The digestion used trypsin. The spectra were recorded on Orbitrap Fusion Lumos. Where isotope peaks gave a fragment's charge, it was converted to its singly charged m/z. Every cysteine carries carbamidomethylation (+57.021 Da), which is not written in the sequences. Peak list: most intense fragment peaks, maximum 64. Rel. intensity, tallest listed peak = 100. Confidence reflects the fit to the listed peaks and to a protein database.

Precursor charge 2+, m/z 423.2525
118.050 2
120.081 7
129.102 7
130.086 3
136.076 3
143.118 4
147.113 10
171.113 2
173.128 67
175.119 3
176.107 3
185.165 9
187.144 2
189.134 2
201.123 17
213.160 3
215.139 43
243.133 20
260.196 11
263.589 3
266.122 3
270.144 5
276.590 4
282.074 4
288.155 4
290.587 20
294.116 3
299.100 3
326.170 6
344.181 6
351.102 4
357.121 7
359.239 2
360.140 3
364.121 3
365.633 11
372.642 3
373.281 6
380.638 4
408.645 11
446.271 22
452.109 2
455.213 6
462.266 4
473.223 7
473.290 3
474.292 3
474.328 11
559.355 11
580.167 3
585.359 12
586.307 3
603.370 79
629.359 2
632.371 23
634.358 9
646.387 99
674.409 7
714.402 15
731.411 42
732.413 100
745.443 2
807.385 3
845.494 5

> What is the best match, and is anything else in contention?
LEETLLK (0.99)

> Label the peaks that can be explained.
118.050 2 unknown
120.081 7 unknown
129.102 7 y(1)-18
130.086 3 y(1)-17
136.076 3 unknown
143.118 4 unknown
147.113 10 y(1)
171.113 2 unknown
173.128 67 unknown
175.119 3 unknown
176.107 3 unknown
185.165 9 unknown
187.144 2 unknown
189.134 2 unknown
201.123 17 unknown
213.160 3 unknown
215.139 43 a(2)
243.133 20 b(2)
260.196 11 y(2)
263.589 3 unknown
266.122 3 unknown
270.144 5 unknown
276.590 4 unknown
282.074 4 unknown
288.155 4 unknown
290.587 20 unknown
294.116 3 unknown
299.100 3 unknown
326.170 6 unknown
344.181 6 a(3)
351.102 4 unknown
357.121 7 unknown
359.239 2 unknown
360.140 3 internal EET
364.121 3 unknown
365.633 11 unknown
372.642 3 unknown
373.281 6 y(3)
380.638 4 unknown
408.645 11 unknown
446.271 22 unknown
452.109 2 unknown
455.213 6 b(4)-18
462.266 4 unknown
473.223 7 b(4)
473.290 3 unknown
474.292 3 unknown
474.328 11 y(4)
559.355 11 unknown
580.167 3 unknown
585.359 12 y(5)-18
586.307 3 b(5)
603.370 79 y(5)
629.359 2 unknown
632.371 23 unknown
634.358 9 unknown
646.387 99 unknown
674.409 7 unknown
714.402 15 y(6)-18
731.411 42 unknown
732.413 100 y(6)
745.443 2 unknown
807.385 3 unknown
845.494 5 precursor

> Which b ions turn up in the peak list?
b2, b4 and b5.